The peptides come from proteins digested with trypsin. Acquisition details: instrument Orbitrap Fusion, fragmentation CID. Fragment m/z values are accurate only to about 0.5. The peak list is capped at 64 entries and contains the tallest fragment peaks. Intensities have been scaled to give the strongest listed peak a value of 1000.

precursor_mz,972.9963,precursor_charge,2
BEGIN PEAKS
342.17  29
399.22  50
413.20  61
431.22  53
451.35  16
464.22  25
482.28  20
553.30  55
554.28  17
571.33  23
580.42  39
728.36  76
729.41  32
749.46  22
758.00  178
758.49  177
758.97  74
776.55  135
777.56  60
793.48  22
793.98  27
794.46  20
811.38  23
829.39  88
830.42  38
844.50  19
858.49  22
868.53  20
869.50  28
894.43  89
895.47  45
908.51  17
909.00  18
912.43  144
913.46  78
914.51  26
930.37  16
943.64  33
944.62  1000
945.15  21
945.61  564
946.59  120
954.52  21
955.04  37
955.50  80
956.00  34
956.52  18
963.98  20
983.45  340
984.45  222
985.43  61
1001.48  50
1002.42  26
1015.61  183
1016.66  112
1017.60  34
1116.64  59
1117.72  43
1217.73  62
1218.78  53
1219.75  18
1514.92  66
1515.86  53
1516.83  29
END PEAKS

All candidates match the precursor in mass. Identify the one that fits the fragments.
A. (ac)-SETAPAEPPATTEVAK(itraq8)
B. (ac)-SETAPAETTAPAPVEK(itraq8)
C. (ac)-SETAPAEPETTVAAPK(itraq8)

Select B ((ac)-SETAPAETTAPAPVEK(itraq8)). Compare the matched b and y ions: 8 for A, 16 for B and 9 for C.

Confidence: very high, 99%
Fragment assignments: 342.17 is b(3)-H2O, 413.20 is b(4)-H2O, 431.22 is b(4), 451.35 is y(1), 571.33 is a(6), 580.42 is y(2), 728.36 is b(7), 729.41 is b(7) isotope, 758.00 is y(12)^2, 776.55 is y(4), 777.56 is y(4) isotope, 793.48 is y(13)^2, 811.38 is b(8)-H2O, 829.39 is b(8), 830.42 is b(8) isotope, 912.43 is b(9)-H2O, 930.37 is b(9), 944.62 is y(6), 983.45 is b(10)-H2O, 984.45 is b(10)-H2O isotope, 1001.48 is b(10), 1002.42 is b(10) isotope, 1015.61 is y(7), 1016.66 is y(7) isotope, 1116.64 is y(8), 1117.72 is y(8) isotope, 1217.73 is y(9), 1218.78 is y(9) isotope, 1514.92 is y(12), 1515.86 is y(12) isotope